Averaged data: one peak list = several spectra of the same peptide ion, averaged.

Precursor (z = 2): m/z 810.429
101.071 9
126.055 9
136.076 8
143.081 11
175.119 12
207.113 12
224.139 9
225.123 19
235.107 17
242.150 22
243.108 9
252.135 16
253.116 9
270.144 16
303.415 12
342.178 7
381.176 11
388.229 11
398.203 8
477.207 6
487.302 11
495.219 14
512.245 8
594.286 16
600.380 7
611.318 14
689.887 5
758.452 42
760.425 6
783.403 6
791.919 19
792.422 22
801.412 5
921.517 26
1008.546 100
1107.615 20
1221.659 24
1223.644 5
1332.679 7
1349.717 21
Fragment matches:
  175.119 y1
  388.229 y3
  487.302 y4
  600.380 y5
  758.452 y7
  921.517 y8
  1008.546 y9
  1107.615 y10
  1221.659 y11
  1349.717 y12
  1332.679 y12-17
  243.108 int. QN
  342.178 int. VQN
  101.071 Imm-Q
  136.076 Imm-Y
Peptide call: (carb)-QVQNVSYGTIVNVR, probability 0.99
PTMs: carbamylation on the N-terminus; Molecular formula: C69H114N22O23; Intensity explained: 51%; Protein: Outer membrane lipoprotein SlyB (slyB, P0A905)

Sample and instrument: Sample from Escherichia coli. Fragmentation = HCD.